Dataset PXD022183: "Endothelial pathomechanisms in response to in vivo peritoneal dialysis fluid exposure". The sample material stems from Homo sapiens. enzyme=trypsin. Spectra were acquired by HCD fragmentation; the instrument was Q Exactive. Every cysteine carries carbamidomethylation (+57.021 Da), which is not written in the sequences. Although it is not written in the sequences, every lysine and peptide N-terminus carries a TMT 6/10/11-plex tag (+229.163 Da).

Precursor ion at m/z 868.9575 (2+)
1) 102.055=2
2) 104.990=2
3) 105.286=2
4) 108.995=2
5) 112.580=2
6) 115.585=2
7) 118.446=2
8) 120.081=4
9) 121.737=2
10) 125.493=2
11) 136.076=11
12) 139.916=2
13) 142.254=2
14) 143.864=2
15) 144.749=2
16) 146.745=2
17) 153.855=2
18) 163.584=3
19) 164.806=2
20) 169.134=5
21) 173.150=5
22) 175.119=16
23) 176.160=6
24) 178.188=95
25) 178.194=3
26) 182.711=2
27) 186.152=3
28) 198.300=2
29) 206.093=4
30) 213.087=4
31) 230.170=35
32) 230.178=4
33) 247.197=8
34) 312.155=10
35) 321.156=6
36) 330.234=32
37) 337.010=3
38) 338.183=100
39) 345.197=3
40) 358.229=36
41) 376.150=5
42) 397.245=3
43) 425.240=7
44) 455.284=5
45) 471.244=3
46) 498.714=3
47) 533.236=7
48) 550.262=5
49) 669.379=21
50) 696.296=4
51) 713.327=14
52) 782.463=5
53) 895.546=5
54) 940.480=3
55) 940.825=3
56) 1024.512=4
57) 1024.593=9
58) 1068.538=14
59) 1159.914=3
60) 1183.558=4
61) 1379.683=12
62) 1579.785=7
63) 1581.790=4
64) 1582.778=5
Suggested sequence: QPVDLLEYPDYR
Est. probability: 0.99
Other candidates: none in contention
Theoretical neutral mass: 1735.8984 Da | Precursor error: +1.2 ppm | Matched intensity: 63% | Protein match: PH-interacting protein (PHIP, Q8WWQ0) | Protein positions: 1343-1354 | Neutral mass: 1735.900 Da
Annotated peaks:
- 338.183: y2
- 358.229: b1
- 230.170: intact tag
- 330.234: a1
- 669.379: b4
- 175.119: y1
- 1068.538: y8
- 713.327: y5
- 1379.683: y11
- 136.076: immonium Y
- 312.155: int PVD
- 1024.593: b7
- 533.236: y4-NH3
- 425.240: int PVDL
- 321.156: y2-NH3
- 550.262: y4
- 782.463: b5
- 376.150: int YPD
- 455.284: b2
- 895.546: b6
- 213.087: int PD
- 696.296: y5-NH3
- 1183.558: y9
- 471.244: int DLLE
- 102.055: immonium E